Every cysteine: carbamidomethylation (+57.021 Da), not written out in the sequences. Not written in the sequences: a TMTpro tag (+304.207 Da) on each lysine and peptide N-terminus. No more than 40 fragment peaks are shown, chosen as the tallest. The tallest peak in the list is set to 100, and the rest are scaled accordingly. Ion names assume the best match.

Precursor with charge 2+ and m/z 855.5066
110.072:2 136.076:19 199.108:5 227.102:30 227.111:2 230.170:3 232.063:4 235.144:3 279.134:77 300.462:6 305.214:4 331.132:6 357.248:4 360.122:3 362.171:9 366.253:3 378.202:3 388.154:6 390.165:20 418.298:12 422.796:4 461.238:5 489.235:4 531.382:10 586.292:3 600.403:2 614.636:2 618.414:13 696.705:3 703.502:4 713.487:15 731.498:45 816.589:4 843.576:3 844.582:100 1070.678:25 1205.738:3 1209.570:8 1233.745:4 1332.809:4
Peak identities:
- 279.134: y2
- 378.202: y3
- 418.298: b1
- 531.382: b2
- 618.414: b3
- 731.498: b4
- 844.582: b5
- 1070.678: b7
- 1233.745: b8
- 1332.809: b9
- 600.403: b3-18
- 713.487: b4-18
- 703.502: a4
- 816.589: a5
- 1205.738: a8
- 199.108: internal PE-28
- 227.102: internal PE
- 390.165: internal PEY
- 489.235: internal PEYV
- 136.076: immonium Y
- 305.214: tag ion
Suggested sequence: LLSLLPEYVVPY, high, 99%
Theoretical neutral mass: 1708.9976 Da | Error: +0.6 ppm | Explained intensity: 84% | Bond coverage: 9 of 11 | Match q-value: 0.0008 | Residues the ladder does not order: P6-E7, P11-Y12

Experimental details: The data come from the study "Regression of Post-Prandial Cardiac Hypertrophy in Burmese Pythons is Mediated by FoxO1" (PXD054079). The sample was obtained from Python bivittatus. Conditions of this sample: material: heart ventricle tissue; mixed: pooled feeding timepoints (TMT multiplex). Proteolysis was carried out with trypsin. These spectra were measured on Q Exactive HF-X. These are deconvoluted peaks, so an ion of higher charge, the precursor included, can appear at its 1+ m/z.